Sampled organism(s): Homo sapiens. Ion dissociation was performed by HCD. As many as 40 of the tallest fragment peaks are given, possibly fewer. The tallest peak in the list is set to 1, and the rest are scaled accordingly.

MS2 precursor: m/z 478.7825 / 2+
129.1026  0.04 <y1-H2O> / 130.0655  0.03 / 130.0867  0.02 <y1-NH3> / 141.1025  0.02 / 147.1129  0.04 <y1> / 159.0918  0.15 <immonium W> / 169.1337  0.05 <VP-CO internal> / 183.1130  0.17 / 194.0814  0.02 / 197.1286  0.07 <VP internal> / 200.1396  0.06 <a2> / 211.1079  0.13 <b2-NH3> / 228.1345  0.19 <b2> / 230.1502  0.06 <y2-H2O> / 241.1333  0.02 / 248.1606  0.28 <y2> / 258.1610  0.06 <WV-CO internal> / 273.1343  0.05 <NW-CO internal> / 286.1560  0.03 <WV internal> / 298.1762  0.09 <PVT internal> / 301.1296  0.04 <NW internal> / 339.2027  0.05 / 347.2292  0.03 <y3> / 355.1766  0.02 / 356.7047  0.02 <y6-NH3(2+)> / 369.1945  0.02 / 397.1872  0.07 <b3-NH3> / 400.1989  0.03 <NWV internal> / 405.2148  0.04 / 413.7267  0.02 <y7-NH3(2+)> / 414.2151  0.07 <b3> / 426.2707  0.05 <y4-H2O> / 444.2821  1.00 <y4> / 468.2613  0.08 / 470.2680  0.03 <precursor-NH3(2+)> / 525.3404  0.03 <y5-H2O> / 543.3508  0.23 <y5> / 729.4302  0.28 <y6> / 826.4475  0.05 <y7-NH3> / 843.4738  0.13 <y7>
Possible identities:
1. LNWVPVTK - 99%
Mods: none
Chemical formula: C46H73N11O11
Calculated monoisotopic mass: 955.5491 Da
Intensity explained: 88%
Protein match: Cathepsin E (CTSE, P14091)
Protein positions: 245-252
Precursor neutral mass: 955.550 Da